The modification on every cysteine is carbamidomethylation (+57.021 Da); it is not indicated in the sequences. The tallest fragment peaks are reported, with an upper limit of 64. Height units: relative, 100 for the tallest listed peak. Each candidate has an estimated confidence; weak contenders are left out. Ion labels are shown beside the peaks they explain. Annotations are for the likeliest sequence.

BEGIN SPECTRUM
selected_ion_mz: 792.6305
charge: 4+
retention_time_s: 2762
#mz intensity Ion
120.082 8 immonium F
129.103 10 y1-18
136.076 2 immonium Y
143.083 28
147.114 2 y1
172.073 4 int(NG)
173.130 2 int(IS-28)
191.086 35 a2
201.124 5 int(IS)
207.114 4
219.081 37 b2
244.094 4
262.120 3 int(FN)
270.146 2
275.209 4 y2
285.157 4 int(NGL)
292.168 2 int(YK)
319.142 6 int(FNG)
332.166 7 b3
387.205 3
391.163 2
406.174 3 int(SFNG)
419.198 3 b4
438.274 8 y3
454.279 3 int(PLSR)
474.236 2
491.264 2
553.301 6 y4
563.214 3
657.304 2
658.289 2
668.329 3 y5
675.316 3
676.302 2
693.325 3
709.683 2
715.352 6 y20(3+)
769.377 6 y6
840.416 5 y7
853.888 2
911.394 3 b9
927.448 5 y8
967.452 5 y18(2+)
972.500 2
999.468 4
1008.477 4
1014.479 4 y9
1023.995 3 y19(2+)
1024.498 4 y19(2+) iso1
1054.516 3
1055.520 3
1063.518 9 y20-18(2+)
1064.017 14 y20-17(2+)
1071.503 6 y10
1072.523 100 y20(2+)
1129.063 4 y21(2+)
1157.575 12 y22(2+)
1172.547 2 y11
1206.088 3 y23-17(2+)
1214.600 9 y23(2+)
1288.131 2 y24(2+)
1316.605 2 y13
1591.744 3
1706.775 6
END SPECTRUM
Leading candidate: SMISSSFNGLPLSRPNYGSTGSSATDDYKK (prob. 0.99)
Modified residues: none
Mass error: +1.6 ppm
Matched intensity: 80%
Neutral mass: 3166.493 Da
Residues whose order the peaks leave open: S1-M2, S13-Y17, G18-S19

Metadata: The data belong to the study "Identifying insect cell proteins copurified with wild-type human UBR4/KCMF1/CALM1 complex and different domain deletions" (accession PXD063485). The sample was sourced from Trichoplusia ni. Digested with trypsin. For these measurements the instrument was Orbitrap Exploris 480 and fragmentation was done by HCD.